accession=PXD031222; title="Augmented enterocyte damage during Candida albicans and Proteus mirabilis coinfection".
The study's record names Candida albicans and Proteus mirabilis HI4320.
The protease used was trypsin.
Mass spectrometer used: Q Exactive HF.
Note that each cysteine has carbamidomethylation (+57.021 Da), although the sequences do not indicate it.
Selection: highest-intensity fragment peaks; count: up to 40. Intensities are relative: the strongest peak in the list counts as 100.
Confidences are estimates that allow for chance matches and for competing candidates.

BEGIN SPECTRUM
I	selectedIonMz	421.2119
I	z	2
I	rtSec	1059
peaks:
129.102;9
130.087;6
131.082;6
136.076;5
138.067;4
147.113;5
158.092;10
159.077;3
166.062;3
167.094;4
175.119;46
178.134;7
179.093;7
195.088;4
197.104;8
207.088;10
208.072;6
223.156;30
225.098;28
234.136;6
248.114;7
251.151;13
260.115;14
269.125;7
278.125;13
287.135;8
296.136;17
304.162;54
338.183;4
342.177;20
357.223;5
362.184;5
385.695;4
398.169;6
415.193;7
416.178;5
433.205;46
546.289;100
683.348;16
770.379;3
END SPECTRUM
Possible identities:
1) ASHIEER (confident)
Elemental formula: C34H56N12O13; Calculated monoisotopic mass: 840.4090 Da; Share of listed intensity explained: 80%; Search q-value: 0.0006; Species: Proteus mirabilis; Neutral mass: 840.409 Da
What each peak is: 175.119: y1 | 304.162: y2 | 433.205: y3 | 546.289: y4 | 683.348: y5 | 342.177: y5(2+) | 770.379: y6 | 385.695: y6(2+) | 159.077: b2 | 296.136: b3 | 158.092: y1-NH3 | 287.135: y2-NH3 | 415.193: y3-H2O | 416.178: y3-NH3 | 278.125: b3-H2O | 131.082: a2 | 197.104: int. SH-CO | 207.088: int. SH-H2O | 223.156: int. HI-CO | 225.098: int. SH | 251.151: int. HI | 338.183: int. SHI